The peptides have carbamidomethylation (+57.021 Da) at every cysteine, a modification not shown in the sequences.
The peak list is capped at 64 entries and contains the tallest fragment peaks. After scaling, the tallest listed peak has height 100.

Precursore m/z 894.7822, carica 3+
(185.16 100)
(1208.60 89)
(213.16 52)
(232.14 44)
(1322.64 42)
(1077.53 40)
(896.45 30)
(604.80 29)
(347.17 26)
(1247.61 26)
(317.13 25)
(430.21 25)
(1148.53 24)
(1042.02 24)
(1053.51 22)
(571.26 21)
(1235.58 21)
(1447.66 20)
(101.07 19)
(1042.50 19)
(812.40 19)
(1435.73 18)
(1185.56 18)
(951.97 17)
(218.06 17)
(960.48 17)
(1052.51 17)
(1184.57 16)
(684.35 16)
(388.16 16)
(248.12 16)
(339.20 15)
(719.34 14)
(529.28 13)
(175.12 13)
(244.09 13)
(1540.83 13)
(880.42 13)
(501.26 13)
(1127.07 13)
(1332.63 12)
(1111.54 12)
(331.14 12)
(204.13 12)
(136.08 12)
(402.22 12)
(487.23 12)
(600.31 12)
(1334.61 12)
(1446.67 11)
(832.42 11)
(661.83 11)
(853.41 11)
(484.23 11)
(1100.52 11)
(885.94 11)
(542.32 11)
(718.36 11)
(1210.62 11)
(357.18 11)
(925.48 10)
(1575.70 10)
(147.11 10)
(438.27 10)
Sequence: VIGCVAYQGAEVINPGEIQLSHN[Deamidated]GR
Reliability: confident
Modifications: deamidation on N23 | Calculated mass: 2681.3231 Da | Mass error: +0.6 ppm | Intensity explained: 72% | Order not fixed by the main ion series: V1-I2, G3-C4, G9-A10, G16-E17
Fragment matches: [(101.07, "imm(Q)"), (136.08, "imm(Y)"), (175.12, "y1"), (185.16, "a2"), (213.16, "b2"), (218.06, "internal GC"), (232.14, "y2"), (317.13, "internal GCV"), (331.14, "internal IGC"), (347.17, "y3"), (357.18, "internal GAEV"), (388.16, "internal GCVA"), (402.22, "a4"), (430.21, "b4"), (484.23, "y4"), (529.28, "b5"), (571.26, "y5"), (600.31, "b6"), (604.80, "y11^2+"), (661.83, "y12^2+"), (684.35, "y6"), (718.36, "y13^2+"), (812.40, "y7"), (832.42, "y15^2+"), (896.45, "y17^2+"), (925.48, "y8"), (951.97, "y18-17^2+"), (960.48, "y18^2+"), (1042.02, "y19^2+"), (1077.53, "y20^2+"), (1111.54, "y10"), (1127.07, "y21^2+"), (1148.53, "b11"), (1208.60, "y11"), (1235.58, "y23^2+"), (1247.61, "b12"), (1322.64, "y12"), (1435.73, "y13")]

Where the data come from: Proteins were proteolysed with trypsin. Instrument: Orbitrap Exploris 480 (fragmentation by HCD).